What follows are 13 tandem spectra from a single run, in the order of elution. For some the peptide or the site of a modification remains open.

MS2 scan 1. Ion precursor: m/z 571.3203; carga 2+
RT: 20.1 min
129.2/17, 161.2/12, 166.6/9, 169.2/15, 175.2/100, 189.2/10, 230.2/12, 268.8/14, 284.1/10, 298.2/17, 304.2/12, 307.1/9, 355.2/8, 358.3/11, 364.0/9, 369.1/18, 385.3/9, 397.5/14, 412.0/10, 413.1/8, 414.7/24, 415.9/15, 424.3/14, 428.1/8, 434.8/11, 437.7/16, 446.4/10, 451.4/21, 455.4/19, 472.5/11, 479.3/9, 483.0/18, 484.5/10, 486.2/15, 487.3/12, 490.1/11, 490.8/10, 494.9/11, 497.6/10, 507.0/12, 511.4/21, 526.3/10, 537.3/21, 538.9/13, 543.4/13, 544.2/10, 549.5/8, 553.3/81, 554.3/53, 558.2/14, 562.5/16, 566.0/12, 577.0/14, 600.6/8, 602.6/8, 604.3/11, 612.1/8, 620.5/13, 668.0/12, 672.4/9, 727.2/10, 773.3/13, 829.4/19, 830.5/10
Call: no confident match
Neutral mass: 1140.626 Da

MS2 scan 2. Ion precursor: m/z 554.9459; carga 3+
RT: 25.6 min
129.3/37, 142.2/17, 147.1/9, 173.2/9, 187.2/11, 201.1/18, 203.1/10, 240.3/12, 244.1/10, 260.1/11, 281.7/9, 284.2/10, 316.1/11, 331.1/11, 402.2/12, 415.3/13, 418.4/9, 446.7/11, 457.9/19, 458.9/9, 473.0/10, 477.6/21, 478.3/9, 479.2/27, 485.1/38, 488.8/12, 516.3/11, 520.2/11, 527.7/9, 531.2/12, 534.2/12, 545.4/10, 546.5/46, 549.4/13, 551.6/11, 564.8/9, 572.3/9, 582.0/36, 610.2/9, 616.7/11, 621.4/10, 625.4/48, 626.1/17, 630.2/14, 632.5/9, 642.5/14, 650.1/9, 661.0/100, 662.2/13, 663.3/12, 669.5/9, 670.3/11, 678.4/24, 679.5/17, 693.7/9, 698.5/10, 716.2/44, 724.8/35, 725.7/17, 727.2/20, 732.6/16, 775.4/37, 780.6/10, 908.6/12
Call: ITQASAGETIEAC(+57.02)RR (confidence 99%)
Error: +0.2 ppm | Cleavages seen: 8 of 14 | Protein match: Chemotaxis protein (BK022_20050, A0A1S1P403) | Neutral mass: 1661.816 Da
Marked peaks: a2 (187.2) | y2 (331.1) | y9^2+ (546.5) | b11^2+ (551.6) | b6 (572.3) | y10^2+ (582.0) | y11^2+ (625.4) | y12^2+ (661.0) | y13^2+ (724.8) | y14^2+ (775.4)

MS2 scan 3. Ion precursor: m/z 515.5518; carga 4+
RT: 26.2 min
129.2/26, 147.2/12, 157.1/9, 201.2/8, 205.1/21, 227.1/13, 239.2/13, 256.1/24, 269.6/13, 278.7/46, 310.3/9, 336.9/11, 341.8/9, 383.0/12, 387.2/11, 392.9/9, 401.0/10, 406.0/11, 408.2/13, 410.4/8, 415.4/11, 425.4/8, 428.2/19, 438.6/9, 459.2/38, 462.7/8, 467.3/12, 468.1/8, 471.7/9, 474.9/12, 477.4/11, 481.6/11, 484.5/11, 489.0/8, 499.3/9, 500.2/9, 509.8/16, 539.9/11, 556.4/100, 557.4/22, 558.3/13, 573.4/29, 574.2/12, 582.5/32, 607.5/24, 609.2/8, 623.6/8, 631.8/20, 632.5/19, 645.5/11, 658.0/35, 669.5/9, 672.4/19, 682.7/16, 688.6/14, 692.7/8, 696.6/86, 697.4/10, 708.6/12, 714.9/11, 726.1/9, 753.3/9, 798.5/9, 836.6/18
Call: unassigned
Neutral mass: 2058.178 Da

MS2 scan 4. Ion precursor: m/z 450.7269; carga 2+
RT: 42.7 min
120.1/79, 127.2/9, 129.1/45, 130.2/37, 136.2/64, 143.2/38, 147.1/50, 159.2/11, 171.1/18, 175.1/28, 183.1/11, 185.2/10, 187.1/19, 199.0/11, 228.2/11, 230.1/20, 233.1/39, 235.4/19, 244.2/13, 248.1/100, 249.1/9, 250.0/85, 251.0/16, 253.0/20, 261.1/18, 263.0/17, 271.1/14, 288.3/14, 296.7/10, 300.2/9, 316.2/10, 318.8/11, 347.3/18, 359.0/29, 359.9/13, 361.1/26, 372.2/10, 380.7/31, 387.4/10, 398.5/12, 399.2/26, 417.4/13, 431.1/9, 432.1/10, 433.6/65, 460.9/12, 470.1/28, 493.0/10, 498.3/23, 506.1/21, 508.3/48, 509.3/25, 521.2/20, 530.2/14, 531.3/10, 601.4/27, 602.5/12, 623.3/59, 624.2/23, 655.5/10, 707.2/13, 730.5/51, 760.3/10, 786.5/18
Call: NYDFITK (confidence 98%)
Error: +0.4 ppm | Cleavages seen: 6 of 6 | Neutral mass: 899.439 Da
Marked peaks: imm(F) (120.1) | y1-H2O (129.1) | imm(Y) (136.2) | y1 (147.1) | y2-H2O (230.1) | y2 (248.1) | a2 (250.0) | b2-NH3 (261.1) | y3 (361.1) | y4 (508.3) | y5 (623.3) | y5 iso1 (624.2) | y6 (786.5)

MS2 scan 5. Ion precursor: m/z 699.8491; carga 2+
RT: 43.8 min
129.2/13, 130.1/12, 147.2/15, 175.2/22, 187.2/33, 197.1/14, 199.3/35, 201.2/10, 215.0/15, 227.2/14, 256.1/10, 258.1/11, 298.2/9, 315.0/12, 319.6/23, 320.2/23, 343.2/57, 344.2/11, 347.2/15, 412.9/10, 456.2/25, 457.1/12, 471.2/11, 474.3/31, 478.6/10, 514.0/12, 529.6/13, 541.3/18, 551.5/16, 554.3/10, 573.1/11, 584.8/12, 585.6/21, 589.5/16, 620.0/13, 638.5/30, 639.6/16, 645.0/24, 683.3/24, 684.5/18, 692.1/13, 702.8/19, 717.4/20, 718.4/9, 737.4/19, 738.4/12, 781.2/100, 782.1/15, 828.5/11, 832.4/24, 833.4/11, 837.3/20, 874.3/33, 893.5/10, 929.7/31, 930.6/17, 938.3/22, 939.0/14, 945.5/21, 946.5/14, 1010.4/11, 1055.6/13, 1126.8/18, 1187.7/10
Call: unknown
Neutral mass: 1397.684 Da

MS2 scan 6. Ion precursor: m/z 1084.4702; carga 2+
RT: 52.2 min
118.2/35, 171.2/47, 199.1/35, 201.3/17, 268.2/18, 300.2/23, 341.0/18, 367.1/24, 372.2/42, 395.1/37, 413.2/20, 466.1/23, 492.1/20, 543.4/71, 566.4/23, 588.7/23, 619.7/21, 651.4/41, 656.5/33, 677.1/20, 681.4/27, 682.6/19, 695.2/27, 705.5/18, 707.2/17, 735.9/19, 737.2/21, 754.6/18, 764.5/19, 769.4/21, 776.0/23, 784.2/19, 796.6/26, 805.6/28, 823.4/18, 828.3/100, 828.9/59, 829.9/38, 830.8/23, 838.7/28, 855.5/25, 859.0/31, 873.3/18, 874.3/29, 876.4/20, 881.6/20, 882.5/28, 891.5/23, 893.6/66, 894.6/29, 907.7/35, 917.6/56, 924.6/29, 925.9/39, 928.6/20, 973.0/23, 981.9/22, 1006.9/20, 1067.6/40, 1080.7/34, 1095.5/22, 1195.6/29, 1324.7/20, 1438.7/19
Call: no confident match
Neutral mass: 2166.926 Da

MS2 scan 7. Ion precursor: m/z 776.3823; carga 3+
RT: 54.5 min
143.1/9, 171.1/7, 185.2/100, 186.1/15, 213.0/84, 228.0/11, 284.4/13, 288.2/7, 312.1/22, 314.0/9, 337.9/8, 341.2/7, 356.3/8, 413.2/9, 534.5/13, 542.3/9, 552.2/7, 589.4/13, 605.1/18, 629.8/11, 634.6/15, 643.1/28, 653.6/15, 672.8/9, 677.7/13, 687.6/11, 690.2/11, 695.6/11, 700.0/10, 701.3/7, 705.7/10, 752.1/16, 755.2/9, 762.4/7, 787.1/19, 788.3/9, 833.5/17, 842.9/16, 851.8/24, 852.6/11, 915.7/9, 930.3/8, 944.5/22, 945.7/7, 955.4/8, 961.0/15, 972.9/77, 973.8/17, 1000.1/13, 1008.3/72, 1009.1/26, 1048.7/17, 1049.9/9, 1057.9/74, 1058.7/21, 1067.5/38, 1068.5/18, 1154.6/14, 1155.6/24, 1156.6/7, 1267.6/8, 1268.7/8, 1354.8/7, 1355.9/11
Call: IAQPSALHSQFSDPSNTELWV (confidence 35%); or anything else (confidence 65%)
Neutral mass: 2326.125 Da
Marked peaks: b2 (185.2) | b7^2+ (341.2) | b12^2+ (634.6) | y18^2+ (1008.3) | b12 (1267.6) | b12 iso1 (1268.7)

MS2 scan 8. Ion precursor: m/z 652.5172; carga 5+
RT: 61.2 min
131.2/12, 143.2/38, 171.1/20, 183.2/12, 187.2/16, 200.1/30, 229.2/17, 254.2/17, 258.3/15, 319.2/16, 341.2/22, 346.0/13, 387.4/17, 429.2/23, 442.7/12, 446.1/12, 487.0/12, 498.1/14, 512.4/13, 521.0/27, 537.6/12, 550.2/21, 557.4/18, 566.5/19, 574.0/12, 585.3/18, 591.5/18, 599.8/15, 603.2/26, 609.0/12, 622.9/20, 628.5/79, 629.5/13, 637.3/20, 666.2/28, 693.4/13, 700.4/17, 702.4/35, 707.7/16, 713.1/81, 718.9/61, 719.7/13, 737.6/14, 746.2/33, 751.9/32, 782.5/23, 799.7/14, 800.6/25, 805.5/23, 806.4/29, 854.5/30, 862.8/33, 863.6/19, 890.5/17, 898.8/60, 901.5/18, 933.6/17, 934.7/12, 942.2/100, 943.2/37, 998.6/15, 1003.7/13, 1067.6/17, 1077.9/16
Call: not identified
Neutral mass: 3257.550 Da

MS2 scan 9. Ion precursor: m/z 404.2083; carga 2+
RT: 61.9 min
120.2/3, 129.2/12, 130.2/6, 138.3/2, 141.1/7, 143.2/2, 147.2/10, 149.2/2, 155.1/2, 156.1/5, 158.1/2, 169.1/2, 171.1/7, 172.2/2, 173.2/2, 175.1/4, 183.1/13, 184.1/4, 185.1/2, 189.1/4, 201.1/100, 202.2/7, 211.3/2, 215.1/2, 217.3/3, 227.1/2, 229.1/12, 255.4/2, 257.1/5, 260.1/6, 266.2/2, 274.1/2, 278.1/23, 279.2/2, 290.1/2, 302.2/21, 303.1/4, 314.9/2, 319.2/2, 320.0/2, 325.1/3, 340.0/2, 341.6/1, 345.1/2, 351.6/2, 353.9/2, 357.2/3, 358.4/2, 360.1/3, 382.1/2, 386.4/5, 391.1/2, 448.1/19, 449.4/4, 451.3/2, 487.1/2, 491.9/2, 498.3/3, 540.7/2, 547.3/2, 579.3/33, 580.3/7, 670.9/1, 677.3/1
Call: DLMGIMK (confidence 80%); or anything else (confidence 20%)
Neutral mass: 806.402 Da
Marked peaks: y1-H2O (129.2) | y1 (147.2) | a2 (201.1) | b2 (229.1) | y2-H2O (260.1) | y2 (278.1) | b3 (360.1) | y3 (391.1) | y4 (448.1) | y5 (579.3) | y5 iso1 (580.3)

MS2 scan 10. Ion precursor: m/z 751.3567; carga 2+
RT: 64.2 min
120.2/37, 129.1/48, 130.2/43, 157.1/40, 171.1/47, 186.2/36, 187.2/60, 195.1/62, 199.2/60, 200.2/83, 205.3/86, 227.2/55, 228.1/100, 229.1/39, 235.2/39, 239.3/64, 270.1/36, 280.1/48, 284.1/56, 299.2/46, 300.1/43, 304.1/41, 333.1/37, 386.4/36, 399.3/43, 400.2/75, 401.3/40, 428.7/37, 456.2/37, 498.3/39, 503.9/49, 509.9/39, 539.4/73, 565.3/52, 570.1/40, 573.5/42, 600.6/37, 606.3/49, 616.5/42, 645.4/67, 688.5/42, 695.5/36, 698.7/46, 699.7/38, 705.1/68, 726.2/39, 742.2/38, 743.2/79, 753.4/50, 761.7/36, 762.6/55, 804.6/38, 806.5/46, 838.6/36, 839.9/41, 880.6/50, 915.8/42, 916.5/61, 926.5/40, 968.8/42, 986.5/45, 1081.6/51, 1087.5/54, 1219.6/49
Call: no confident match
Neutral mass: 1500.699 Da

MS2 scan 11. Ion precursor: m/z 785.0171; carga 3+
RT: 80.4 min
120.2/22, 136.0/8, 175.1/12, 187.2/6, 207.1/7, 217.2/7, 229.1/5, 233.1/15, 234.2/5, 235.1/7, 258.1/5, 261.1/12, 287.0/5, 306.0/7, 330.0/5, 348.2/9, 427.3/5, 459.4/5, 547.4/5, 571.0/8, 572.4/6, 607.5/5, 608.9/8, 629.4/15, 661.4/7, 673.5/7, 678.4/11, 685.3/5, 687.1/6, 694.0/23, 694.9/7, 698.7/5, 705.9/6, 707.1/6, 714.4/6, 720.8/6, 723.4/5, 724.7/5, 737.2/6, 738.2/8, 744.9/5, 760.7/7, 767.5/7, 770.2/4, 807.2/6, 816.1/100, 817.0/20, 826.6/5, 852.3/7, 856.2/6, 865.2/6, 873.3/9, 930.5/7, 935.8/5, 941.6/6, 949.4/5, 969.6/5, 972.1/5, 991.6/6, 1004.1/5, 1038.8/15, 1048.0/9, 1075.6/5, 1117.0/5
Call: unassigned
Neutral mass: 2352.029 Da

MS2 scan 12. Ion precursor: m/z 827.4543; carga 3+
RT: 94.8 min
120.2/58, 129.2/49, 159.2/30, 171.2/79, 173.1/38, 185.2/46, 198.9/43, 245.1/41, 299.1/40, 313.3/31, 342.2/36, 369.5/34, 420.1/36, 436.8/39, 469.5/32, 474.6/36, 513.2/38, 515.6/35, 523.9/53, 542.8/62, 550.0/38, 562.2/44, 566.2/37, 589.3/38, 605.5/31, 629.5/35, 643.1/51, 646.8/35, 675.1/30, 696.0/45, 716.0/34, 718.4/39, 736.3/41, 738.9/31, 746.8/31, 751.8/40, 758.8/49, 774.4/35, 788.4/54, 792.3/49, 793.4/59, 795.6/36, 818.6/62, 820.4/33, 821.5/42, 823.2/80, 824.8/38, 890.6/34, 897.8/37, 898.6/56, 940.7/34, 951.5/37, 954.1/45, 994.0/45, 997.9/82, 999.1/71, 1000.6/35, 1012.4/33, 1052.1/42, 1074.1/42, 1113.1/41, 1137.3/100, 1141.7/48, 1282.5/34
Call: not identified
Neutral mass: 2479.341 Da

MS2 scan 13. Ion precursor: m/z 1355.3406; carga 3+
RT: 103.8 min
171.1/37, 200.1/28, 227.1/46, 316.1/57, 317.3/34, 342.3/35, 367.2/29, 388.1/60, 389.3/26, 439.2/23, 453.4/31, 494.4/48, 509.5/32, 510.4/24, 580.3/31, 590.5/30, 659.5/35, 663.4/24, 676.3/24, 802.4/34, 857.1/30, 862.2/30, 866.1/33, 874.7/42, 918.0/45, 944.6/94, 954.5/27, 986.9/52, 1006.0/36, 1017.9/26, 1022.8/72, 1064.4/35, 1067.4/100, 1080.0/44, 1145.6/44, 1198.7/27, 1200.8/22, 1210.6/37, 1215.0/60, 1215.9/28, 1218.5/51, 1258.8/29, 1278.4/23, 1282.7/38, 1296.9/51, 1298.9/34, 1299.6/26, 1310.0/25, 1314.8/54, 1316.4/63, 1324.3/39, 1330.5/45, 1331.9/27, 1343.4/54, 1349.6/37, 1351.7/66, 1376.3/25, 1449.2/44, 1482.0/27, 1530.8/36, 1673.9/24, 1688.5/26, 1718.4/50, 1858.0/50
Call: no peptide assigned
Neutral mass: 4063.000 Da

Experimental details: Sampled organism(s): Methylorubrum extorquens PA1. The sample: strain: PA1; material: bacterial cells. Proteolytic enzyme: trypsin. The spectra come from Orbitrap Fusion, and fragmentation was by HCD. Fragment m/z values are accurate only to about 0.5.